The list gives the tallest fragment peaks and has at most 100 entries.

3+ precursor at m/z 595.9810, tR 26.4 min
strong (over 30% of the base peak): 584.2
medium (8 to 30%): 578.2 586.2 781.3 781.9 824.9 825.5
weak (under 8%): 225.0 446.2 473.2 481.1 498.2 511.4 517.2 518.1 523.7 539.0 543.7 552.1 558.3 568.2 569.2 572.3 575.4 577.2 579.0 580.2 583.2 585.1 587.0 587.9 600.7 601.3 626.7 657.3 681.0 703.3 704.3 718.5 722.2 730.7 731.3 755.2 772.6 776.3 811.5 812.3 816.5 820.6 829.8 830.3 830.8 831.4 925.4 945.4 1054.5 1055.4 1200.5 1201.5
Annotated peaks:
ion	m/z
y_5	517.2
b_5-H2O	568.2
b_5-H2O iso1	569.2
b_5	586.2
b_5 iso1	587.0
y_11²⁺	600.7
y_6	703.3
y_6 iso1	704.3
y_14-H2O²⁺	772.6
y_14²⁺	781.9
b_15-H2O²⁺	811.5
b_15²⁺	820.6
y_15²⁺	824.9
y_11	1200.5
y_11 iso1	1201.5
Likeliest peptide: HSTFIPGTNKWAGLEK
Posterior probability: 0.99
Mods: none
Calculated monoisotopic mass: 1784.9210 Da
Error: +0.1 ppm
Explained intensity: 27%
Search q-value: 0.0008
Protein's organism: Homo sapiens
Stretches of unproven order: T3-I5, P6-K10, A12-E15

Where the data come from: The sample was prepared from Homo sapiens. Protease: trypsin. For these measurements the instrument was LTQ Orbitrap Velos. Fragment tolerance: 0.5 m/z.